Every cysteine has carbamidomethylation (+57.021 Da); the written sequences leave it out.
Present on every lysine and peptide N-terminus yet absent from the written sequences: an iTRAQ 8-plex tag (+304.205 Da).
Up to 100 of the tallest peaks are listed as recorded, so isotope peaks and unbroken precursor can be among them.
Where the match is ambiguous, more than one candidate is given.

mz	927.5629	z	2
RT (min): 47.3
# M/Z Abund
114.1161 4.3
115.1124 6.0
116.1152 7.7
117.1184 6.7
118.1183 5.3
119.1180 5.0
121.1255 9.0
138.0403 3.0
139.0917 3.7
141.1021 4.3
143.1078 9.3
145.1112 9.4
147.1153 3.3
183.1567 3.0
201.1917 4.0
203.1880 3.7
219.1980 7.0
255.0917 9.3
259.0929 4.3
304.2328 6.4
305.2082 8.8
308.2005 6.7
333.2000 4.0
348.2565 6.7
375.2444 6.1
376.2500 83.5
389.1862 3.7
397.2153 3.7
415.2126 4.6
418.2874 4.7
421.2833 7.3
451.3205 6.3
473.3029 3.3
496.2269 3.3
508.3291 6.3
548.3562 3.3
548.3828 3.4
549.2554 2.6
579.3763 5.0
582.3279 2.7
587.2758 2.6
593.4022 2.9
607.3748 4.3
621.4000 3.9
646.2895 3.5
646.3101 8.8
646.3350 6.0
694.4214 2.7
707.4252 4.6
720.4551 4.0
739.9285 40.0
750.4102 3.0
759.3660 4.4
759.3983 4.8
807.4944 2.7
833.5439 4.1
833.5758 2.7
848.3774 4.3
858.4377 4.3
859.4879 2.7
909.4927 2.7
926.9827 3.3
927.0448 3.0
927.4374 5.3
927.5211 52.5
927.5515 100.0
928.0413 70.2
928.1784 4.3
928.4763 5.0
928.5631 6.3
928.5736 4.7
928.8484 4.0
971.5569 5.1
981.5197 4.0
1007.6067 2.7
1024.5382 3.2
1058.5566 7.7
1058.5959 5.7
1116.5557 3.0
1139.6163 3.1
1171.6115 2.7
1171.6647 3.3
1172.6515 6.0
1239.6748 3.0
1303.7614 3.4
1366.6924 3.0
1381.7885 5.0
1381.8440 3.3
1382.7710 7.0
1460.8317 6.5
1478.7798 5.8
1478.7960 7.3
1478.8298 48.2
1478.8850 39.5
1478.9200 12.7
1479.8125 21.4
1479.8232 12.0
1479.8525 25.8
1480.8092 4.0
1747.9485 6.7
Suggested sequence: APPILSLVLPSETGR
Assignment confidence: 0.99
Cleavages seen: 8 of 14
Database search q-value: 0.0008
Ions assigned:
114.1161 → tag reporter
115.1124 → tag reporter
116.1152 → tag reporter
117.1184 → tag reporter
118.1183 → tag reporter
119.1180 → tag reporter
348.2565 → a1
376.2500 → b1
421.2833 → int PPIL
473.3029 → b2
549.2554 → y5
621.4000 → int PPILSL
646.3101 → y6
739.9285 → y14(2+)
759.3983 → y7
927.5515 → precursor(2+)
971.5569 → y9
1058.5959 → y10
1171.6647 → y11
1381.7885 → y13
1460.8317 → y14-18
1478.8850 → y14

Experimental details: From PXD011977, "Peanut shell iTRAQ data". Biological source: Arachis hypogaea. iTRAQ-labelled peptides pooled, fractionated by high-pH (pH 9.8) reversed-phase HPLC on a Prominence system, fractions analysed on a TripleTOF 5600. Sample details: run type: fraction series; material: shell; extract: high-pH reversed-phase peptide fraction; itraq channels: mixed treatment conditions. Protease used: trypsin. Recorded on TripleTOF 5600.